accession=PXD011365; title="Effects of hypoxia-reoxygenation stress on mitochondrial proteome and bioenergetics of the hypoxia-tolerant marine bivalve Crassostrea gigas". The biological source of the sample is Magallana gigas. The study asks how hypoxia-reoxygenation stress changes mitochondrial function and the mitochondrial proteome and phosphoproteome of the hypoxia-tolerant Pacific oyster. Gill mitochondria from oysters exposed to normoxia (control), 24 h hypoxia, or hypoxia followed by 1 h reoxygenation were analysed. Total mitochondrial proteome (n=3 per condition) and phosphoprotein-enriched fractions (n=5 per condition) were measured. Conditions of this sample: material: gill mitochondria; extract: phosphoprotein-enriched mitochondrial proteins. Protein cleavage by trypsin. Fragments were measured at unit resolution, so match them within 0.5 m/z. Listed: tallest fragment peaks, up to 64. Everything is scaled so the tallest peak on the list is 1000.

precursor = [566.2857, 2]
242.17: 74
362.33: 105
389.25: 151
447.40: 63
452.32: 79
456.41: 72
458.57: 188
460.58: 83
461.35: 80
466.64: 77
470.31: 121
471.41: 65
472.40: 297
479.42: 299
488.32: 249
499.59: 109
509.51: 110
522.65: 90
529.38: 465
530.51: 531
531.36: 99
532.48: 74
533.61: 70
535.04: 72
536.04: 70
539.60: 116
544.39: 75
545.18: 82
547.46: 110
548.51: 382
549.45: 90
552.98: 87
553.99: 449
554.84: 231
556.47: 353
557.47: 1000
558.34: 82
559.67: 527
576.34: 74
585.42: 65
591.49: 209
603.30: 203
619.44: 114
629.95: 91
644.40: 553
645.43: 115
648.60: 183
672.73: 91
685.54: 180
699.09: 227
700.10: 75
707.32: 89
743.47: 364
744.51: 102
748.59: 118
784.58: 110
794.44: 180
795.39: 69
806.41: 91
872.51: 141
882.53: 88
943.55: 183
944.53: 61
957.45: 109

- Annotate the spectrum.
  529.38 y5, 644.40 y6, 743.47 y7, 872.51 y8, 943.55 y9, 472.40 y9++, 389.25 b4, 488.32 b5, 603.30 b6, 957.45 b10, 242.17 b3-H2O, 470.31 b5-H2O, 585.42 b6-H2O, 557.47 p-H2O++, 645.43 y6 isotope, 744.51 y7 isotope, 944.53 y9 isotope

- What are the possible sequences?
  {"STAEVDPGLSR": "confident, 99%"}